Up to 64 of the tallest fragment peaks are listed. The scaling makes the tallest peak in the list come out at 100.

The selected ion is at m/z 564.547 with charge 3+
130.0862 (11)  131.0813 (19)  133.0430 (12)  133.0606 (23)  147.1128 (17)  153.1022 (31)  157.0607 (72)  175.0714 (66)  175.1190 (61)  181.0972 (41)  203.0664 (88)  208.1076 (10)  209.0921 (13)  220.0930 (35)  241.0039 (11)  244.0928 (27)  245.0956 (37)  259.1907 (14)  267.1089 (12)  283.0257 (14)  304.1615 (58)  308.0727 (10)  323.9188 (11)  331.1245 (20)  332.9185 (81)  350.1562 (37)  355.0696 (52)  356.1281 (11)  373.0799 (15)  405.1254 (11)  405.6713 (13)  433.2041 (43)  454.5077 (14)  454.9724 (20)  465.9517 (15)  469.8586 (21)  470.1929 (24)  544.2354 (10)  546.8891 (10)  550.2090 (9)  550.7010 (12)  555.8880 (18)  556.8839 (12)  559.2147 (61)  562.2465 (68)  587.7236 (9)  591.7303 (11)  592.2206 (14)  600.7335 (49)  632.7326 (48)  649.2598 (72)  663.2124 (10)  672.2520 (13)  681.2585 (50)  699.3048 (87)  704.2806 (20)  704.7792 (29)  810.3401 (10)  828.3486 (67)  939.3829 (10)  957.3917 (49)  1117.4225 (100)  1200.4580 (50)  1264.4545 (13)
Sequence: SDQPM[Oxidation]C[Carbamidomethyl]EEHEEER (secure, 99%)
Modifications: oxidation on M5 and carbamidomethylation on C6 | Molecular formula: C64H98N20O30S2 | Intensity explained: 67% | Bonds covered: 11 of 12 | Measured neutral mass: 1690.619 Da | Residues the ladder does not order: S1-D2
Identified fragments: y1 175.1190, y2 304.1615, y3 433.2041, y4 562.2465, y5 699.3048, y5²⁺ 350.1562, y6 828.3486, y7 957.3917, y8 1117.4225, y8²⁺ 559.2147, y9 1264.4545, y9²⁺ 632.7326, y10²⁺ 681.2585, y10³⁺ 454.5077, b2 203.0664, b3 331.1245, y4-H2O 544.2354, y6-H2O 810.3401, y6-H2O²⁺ 405.6713, y7-H2O 939.3829, y7-H2O²⁺ 470.1929, y8-H2O²⁺ 550.2090, y8-NH3²⁺ 550.7010, y9-CH4SO 1200.4580, y9-CH4SO²⁺ 600.7335, y10-CH4SO²⁺ 649.2598, y10-H2O²⁺ 672.2520, a2 175.0714, internal DQ 244.0928, internal PM[Oxidation] 245.0956, internal EH 267.1089, internal M[Oxidation]C[Carbamidomethyl] 308.0727, internal PM[Oxidation]C[Carbamidomethyl] 405.1254, internal PM[Oxidation]C[Carbamidomethyl]EE 663.2124, imm C(cam) 133.0430

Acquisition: The sample was prepared from Homo sapiens. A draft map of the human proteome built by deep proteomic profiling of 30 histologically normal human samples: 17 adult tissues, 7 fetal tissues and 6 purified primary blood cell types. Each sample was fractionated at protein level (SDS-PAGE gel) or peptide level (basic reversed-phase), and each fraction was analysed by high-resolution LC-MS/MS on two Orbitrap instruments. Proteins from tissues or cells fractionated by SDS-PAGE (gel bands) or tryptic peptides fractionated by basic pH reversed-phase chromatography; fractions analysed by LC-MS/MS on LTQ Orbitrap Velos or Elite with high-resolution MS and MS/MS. Experimental condition: clinical group: histologically normal; time: fetal; material: heart; extract: SDS-PAGE gel protein fractionation; method: gel fractionation, LTQ Orbitrap Velos; fraction: 03. Proteolysis was carried out with trypsin. The fragmentation method was HCD.